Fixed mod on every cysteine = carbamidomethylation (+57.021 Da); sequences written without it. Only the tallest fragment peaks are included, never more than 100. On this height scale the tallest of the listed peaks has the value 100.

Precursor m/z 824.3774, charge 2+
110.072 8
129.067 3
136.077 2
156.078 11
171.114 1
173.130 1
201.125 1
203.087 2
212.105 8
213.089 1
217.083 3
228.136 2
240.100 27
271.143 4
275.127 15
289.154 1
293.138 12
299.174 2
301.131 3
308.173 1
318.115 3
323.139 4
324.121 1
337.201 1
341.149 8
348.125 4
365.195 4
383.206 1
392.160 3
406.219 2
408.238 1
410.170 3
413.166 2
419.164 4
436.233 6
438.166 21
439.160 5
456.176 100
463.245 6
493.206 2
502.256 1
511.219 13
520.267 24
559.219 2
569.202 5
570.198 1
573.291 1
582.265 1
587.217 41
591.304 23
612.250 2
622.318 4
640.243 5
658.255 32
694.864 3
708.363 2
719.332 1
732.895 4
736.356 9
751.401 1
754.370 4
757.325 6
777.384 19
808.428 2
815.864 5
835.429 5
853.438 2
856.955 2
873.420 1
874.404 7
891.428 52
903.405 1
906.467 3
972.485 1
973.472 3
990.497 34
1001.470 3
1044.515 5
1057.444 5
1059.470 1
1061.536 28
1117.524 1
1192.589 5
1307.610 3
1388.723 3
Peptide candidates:
* [Gln->pyro-Glu]-QQTDMAVNWAGGLHH | very high, 99%
PTMs: cyclisation to pyroglutamate on the N-terminus | Monoisotopic mass: 1646.7260 Da | Precursor mass error: +8.7 ppm | Bond coverage: 13 of 14 | Protein match: Histone deacetylase 2 (HDAC2, Q92769) | Location: 128-142 | Protein's organism: Homo sapiens | Order not shown by the fragments: Q1-Q2
Fragment annotation:
| m/z | ion |
|---|---|
| 110.072 | immonium H |
| 129.067 | internal-AG |
| 156.078 | y1 |
| 171.114 | internal-AV |
| 203.087 | internal-MA |
| 212.105 | a2 |
| 217.083 | internal-TD |
| 228.136 | internal-GGL |
| 240.100 | b2 |
| 275.127 | y2-H2O |
| 293.138 | y2 |
| 299.174 | internal-AGGL |
| 301.131 | internal-NW |
| 308.173 | internal-GLH |
| 318.115 | internal-DMA |
| 323.139 | b3-H2O |
| 324.121 | b3-NH3 |
| 341.149 | b3 |
| 348.125 | internal-TDM |
| 365.195 | internal-GGLH |
| 406.219 | y3 |
| 419.164 | internal-TDMA |
| 438.166 | b4-H2O |
| 456.176 | b4 |
| 463.245 | y4 |
| 520.267 | y5 |
| 559.219 | a5 |
| 569.202 | b5-H2O |
| 587.217 | b5 |
| 591.304 | y6 |
| 640.243 | b6-H2O |
| 658.255 | b6 |
| 757.325 | b7 |
| 777.384 | y7 |
| 815.864 | p-NH3++ |
| 874.404 | y8-NH3 |
| 891.428 | y8 |
| 973.472 | y9-NH3 |
| 990.497 | y9 |
| 1044.515 | y10-NH3 |
| 1057.444 | b9 |
| 1061.536 | y10 |
| 1307.610 | y12 |

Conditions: The sample analysed here came from Homo sapiens. Which fragmentation method? HCD.